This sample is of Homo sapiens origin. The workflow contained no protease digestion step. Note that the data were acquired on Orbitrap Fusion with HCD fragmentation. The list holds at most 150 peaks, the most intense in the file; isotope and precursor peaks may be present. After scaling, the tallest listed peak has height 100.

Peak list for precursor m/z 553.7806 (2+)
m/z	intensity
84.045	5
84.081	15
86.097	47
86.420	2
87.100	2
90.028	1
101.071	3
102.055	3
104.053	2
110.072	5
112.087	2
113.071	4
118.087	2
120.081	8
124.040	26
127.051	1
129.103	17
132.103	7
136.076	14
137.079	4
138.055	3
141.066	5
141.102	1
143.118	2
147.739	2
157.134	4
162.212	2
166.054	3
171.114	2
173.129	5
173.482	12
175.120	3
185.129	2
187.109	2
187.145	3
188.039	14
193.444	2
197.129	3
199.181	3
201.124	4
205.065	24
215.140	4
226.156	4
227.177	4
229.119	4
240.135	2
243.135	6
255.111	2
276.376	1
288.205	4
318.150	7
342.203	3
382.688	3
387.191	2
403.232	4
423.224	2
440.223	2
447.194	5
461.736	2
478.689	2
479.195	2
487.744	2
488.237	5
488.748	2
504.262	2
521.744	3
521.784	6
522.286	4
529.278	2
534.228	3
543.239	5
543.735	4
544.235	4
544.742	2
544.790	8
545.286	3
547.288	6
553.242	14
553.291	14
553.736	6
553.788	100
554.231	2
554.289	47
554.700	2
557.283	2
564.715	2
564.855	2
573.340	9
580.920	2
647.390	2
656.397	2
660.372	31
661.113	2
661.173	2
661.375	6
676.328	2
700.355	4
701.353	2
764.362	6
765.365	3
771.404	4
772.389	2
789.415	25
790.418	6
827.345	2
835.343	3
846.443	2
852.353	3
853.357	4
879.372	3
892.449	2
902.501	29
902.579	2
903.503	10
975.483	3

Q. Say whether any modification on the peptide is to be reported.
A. Yes. Present: oxidation on M2.

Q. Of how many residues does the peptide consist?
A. 10 residues.

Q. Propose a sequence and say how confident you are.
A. GM[Oxidation]LESGIDRI
Match confidence: 99%
Next best: nothing close

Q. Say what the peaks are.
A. 84.045 E-H2O immonium, 86.097 L/I immonium, 87.100 L/I immonium M+1, 102.055 E immonium, 104.053 M immonium, 112.087 R-NH3 immonium, 132.103 y1, 141.066 b2-CH4SO, 205.065 b2, 288.205 y2, 318.150 b3, 387.191 internal LESG, 403.232 y3, 447.194 b4, 488.237 b9++, 521.784 precursor-CH4SO++, 522.286 precursor-CH4SO++ M+1, 534.228 b5, 573.340 y5, 660.372 y6, 661.375 y6 M+1, 771.404 y7-H2O, 772.389 y7-NH3, 789.415 y7, 790.418 y7 M+1, 902.501 y8, 903.503 y8 M+1

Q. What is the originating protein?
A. Biorientation of chromosomes in cell division protein 1-like 1 (BOD1L1, Q8NFC6), residues 125 to 134.

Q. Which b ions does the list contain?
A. b2, b3, b4, b5 and b9.

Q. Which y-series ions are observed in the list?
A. y1, y2, y3, y5, y6, y7 and y8.